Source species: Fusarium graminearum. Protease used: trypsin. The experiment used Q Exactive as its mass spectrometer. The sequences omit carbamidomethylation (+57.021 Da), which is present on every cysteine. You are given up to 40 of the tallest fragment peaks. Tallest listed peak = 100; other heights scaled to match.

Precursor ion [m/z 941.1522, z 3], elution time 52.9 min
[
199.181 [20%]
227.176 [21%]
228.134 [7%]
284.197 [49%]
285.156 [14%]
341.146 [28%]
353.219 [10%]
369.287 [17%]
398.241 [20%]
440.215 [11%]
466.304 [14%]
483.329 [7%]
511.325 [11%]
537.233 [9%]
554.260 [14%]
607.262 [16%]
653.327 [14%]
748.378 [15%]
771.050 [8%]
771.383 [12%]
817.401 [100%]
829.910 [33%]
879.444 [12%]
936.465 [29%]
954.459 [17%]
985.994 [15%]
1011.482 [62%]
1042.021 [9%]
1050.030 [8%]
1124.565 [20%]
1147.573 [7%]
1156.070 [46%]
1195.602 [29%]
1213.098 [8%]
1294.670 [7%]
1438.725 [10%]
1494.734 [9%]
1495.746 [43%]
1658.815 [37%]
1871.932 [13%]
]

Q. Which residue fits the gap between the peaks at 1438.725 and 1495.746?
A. A gap of 57.021 fits glycine (G), residue mass 57.021.

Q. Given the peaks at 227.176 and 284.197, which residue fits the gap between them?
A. Gap: 57.021 | Match: glycine (G) | Residue mass: 57.021

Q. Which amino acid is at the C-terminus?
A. Arginine, i.e. R.

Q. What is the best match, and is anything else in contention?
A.
#1 ILGLNPDQVNVYGGSVAIGHPLGCSGAR - 99%

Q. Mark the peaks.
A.
607.262 → y6
817.401 → y8
954.459 → y9
1011.482 → y10
1124.565 → y11
1195.602 → y12
1294.670 → y13
1438.725 → y15
1495.746 → y16
748.378 → y16^2+
1658.815 → y17
829.910 → y17^2+
879.444 → y18^2+
1871.932 → y19
936.465 → y19^2+
985.994 → y20^2+
1050.030 → y21^2+
1156.070 → y23^2+
1213.098 → y24^2+
227.176 → b2
284.197 → b3
511.325 → b5
199.181 → a2
483.329 → a5
228.134 → internal LN
285.156 → internal GLN
341.146 → internal PDQ
398.241 → internal LGLN
440.215 → internal LNPD
554.260 → internal PDQVN
653.327 → internal PDQVNV

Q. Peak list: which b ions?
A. b2, b3 and b5.

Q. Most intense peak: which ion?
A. Identity of m/z 817.401: y8 - the last 8 residues (PLGCSGAR), charge 1+.

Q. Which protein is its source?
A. Acetyl-CoA acetyltransferase ERG10, cytosolic (ERG10, I1RY81, Gibberella zeae), residues 332 to 359.

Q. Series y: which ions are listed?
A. y6, y8, y9, y10, y11, y12, y13, y15, y16, y17, y18, y19, y20, y21, y23 and y24.